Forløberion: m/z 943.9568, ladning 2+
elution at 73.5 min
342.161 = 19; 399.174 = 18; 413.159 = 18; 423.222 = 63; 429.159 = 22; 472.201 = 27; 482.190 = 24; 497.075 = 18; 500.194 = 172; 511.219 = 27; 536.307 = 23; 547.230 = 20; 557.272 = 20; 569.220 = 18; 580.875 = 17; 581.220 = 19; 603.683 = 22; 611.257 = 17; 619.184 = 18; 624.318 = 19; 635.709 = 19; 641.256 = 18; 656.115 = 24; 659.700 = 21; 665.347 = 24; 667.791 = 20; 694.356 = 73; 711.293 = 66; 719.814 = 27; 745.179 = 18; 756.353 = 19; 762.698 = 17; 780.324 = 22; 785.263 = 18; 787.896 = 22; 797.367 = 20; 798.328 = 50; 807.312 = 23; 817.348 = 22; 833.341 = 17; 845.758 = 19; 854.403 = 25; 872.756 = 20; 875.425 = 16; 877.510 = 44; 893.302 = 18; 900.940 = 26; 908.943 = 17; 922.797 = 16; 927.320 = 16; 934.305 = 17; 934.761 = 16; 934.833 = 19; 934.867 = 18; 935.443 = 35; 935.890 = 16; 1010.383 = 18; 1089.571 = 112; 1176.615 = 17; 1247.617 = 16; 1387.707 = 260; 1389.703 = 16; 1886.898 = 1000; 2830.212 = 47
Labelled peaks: 423.222 y3, 429.159 b4, 472.201 a5, 482.190 b5-H2O, 500.194 b5, 536.307 y4, 665.347 y5, 694.356 y12^2, 711.293 b7, 780.324 b8-H2O, 798.328 b8, 877.510 y7, 935.443 p-NH3^2, 1089.571 y9, 1176.615 y10, 1387.707 y12, 1886.898 p
Possible sequences: {"SPEDAPNSPDVLEIEFK": "almost certain"}
Bonds covered: 8 of 16 | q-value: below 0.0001 | Stretches of unproven order: S1-D4, P6-N7, P9-D10, V11-L12, E15-K17

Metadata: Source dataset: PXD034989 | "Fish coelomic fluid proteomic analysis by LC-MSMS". Digestion was done with trypsin. The instrument in this experiment was timsTOF Pro.